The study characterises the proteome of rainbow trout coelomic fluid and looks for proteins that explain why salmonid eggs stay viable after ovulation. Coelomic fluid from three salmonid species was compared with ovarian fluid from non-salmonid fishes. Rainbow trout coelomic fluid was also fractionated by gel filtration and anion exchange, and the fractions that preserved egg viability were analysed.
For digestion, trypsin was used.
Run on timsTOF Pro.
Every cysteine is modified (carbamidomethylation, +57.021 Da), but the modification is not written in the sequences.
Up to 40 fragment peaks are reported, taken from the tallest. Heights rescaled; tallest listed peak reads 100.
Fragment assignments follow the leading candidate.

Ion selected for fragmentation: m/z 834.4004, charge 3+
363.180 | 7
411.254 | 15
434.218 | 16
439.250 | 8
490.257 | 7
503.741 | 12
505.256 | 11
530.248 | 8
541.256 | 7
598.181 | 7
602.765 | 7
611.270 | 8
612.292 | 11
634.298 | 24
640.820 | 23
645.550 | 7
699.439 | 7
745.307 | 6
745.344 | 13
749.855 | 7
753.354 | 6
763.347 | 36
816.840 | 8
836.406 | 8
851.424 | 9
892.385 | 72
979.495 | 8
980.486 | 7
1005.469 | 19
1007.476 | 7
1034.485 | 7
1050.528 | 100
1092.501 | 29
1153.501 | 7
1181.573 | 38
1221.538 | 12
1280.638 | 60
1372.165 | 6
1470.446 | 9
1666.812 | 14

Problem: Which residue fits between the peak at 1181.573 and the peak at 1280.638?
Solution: It works out to 99.065, which fits valine (V) (residue mass 99.068).

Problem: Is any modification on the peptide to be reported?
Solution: Yes. To report: cyclisation to pyroglutamate on the N-terminus.

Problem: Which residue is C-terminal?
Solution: Lysine, symbol K.

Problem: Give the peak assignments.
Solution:
363.18 → y3 +SEK
434.22 → y4 +A
505.26 → y5 +A
634.30 → y6 +E
763.35 → y7 +E
892.39 → y8 +E
1005.47 → y9 +L
1092.50 → y10 +S
1221.54 → y11 +E
611.27 → y11 2+
439.25 → b4
851.42 → b7 +QHF
979.50 → b8 +Q
490.26 → b8 2+
1050.53 → b9 +A
1181.57 → b10 +M
1280.64 → b11 +V
640.82 → b11 2+
1034.49 → b18 2+
745.34 → y7-H2O
602.77 → y11-NH3 2+

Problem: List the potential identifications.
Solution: (pyro)-QTLIQHFQAMVESLEEEAASEK
P(correct): 0.99
Competing matches: n/a

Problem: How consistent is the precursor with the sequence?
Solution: m/z calculated: 834.4003. Resulting error: +0.1 ppm.

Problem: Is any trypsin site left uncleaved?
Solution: No.

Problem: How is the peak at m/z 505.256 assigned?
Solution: The peak at m/z 505.256 is assigned to y5, which represents the last 5 residues (AASEK), charge 1+.

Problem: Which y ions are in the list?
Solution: y3, y4, y5, y6, y7, y8, y9, y10 and y11.